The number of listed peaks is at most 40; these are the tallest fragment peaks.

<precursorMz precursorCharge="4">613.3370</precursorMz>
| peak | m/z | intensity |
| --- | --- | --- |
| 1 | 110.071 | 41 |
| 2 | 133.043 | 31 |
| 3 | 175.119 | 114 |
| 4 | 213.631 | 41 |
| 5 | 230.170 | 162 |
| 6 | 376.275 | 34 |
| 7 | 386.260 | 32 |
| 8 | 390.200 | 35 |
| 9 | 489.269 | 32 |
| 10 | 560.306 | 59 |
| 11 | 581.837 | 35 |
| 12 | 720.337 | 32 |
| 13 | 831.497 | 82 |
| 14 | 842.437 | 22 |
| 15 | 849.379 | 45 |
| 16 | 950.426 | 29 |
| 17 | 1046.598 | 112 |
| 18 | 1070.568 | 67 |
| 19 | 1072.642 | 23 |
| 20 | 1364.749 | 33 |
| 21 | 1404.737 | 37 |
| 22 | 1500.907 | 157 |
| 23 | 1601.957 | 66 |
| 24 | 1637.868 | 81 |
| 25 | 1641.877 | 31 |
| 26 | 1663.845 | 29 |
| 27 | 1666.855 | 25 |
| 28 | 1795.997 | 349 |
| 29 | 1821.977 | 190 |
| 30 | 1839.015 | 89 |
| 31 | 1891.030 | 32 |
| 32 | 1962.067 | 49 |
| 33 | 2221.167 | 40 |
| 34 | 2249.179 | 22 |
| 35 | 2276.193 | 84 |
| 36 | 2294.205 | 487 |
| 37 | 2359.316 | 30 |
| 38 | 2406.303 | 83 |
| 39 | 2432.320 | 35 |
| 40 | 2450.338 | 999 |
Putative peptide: (tmt)-C(cam)VAC(cam)ETPK(tmt)PGTC(cam)VK(tmt)R
Estimated confidence: secure, 99%
Molecular formula: C95[13C]12H183N26[15N]3O29S3 | Intensity explained: 50% | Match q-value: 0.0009 | Organism: Homo sapiens | Order taken from the database: P7-K8, P9-K14
Matched peaks: 2450.338 is precursor, 230.170 is whole tag, 1500.907 is y9, 175.119 is y1, 1046.598 is y7, 1601.957 is y10, 560.306 is b3, 1962.067 is y13, 849.379 is b5, 1404.737 is b8, 390.200 is b1, 489.269 is b2, 720.337 is b4, 1891.030 is y12, 133.043 is imm C(cam), 950.426 is b6

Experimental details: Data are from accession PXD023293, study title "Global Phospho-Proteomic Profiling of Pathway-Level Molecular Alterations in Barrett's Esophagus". Taxonomy: Homo sapiens. Conditions of this sample: material: esophageal biopsy; multiplexed: Barrett's esophagus, paired adjacent normal and non-Barrett's control biopsies. Digestion was done with trypsin. Spectra from Q Exactive HF-X. These are deconvoluted peaks, so an ion of higher charge, the precursor included, can appear at its 1+ m/z.